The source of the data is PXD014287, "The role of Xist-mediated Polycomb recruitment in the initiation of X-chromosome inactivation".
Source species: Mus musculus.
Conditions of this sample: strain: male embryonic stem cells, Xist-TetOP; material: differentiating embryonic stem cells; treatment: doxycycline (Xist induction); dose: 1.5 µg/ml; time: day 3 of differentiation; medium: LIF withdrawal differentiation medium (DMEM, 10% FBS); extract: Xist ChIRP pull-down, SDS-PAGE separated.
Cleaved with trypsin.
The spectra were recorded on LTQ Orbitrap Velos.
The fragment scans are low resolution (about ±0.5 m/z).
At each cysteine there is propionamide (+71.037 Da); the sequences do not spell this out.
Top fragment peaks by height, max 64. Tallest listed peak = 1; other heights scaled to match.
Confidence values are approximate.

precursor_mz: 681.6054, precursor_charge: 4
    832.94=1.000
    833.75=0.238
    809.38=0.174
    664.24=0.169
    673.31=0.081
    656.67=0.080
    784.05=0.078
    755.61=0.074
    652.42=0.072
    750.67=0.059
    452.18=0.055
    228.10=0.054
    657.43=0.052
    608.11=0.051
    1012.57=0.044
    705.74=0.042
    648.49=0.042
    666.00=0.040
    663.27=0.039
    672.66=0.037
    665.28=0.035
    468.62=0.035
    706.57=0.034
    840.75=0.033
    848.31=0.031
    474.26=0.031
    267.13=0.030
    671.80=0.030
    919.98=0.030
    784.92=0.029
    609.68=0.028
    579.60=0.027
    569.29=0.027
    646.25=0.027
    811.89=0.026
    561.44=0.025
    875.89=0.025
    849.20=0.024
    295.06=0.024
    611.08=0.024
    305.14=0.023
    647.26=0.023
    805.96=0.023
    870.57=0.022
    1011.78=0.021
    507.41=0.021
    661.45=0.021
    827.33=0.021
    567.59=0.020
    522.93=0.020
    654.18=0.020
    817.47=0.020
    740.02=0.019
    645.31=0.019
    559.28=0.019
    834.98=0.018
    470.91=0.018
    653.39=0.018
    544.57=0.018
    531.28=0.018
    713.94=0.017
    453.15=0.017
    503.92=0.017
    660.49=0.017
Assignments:
| m/z | ion |
|---|---|
| 474.26 | y4 |
| 755.61 | y14++ |
| 809.38 | y22+++ |
| 832.94 | y23+++ +A |
| 228.10 | b2 +VQ |
| 664.24 | b6-NH3 |
| 665.28 | b6-NH3 M+1 |
Putative peptide: VQAERPDTM[Oxidation]LGVVCGALHVADVSLR
Chance of being right: 99%
Chemical formula: C115H195N35O37S2; Theoretical neutral mass: 2722.3895 Da; Bond coverage: 4 of 24; Species: Mus musculus; Observed mass: 2722.392 Da; Order not fixed by the main ion series: V1-Q2, E4-G11, V12-D21, V22-R25